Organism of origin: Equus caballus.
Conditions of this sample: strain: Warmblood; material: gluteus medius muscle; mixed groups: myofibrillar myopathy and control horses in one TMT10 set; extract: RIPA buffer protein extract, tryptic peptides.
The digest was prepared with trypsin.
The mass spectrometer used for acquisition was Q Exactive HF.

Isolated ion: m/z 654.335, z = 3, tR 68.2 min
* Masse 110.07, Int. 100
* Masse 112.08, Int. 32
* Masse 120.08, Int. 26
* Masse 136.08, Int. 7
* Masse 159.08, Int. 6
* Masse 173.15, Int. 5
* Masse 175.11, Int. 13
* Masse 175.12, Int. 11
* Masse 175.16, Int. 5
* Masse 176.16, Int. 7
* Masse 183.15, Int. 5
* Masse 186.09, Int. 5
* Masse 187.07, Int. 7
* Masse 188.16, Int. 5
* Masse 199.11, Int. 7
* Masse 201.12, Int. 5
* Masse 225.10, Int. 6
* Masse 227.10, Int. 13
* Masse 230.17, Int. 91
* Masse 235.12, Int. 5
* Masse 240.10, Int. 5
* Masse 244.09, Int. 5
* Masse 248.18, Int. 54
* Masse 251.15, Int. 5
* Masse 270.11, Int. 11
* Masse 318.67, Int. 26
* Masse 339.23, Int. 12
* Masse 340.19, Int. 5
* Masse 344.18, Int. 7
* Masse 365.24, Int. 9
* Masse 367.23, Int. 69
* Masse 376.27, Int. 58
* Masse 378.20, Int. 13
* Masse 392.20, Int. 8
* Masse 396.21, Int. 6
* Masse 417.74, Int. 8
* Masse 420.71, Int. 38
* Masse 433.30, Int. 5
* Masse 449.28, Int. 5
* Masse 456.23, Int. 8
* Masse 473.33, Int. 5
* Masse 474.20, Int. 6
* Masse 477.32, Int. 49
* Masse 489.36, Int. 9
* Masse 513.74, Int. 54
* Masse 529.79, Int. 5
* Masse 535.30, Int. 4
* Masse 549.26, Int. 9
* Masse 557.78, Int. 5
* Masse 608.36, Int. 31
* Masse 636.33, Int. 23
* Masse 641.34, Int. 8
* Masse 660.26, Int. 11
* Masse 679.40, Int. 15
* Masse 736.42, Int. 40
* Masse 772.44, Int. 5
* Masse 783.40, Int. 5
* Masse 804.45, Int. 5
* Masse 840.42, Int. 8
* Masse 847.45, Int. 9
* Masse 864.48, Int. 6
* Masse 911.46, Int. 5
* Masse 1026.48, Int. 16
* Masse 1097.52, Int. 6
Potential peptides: {"(tmt)-HPGDFGADAQGAMTK(tmt)": "99%"}
Elemental formula: C79[13C]8H135N21[15N]2O26S
Bonds covered: 12 of 14
Order not shown by the fragments: P2-D4
Identified fragments: 110.07 [Imm-H]; 120.08 [Imm-F]; 159.08 [int(AD-CO)]; 186.09 [int(QG)]; 187.07 [int(AD)]; 230.17 [tag ion]; 244.09 [int(GAD)]; 270.11 [int(PGD)]; 318.67 [b4 2+]; 339.23 [a1]; 367.23 [b1]; 376.27 [y1]; 392.20 [b5 2+]; 420.71 [b6 2+]; 456.23 [b7 2+]; 474.20 [int(PGDFG)]; 477.32 [y2]; 513.74 [b8 2+]; 549.26 [b9 2+]; 608.36 [y3]; 636.33 [b4]; 679.40 [y4]; 736.42 [y5]; 783.40 [b5]; 840.42 [b6]; 847.45 [y6-NH3]; 864.48 [y6]; 911.46 [b7]; 1026.48 [b8]; 1097.52 [b9]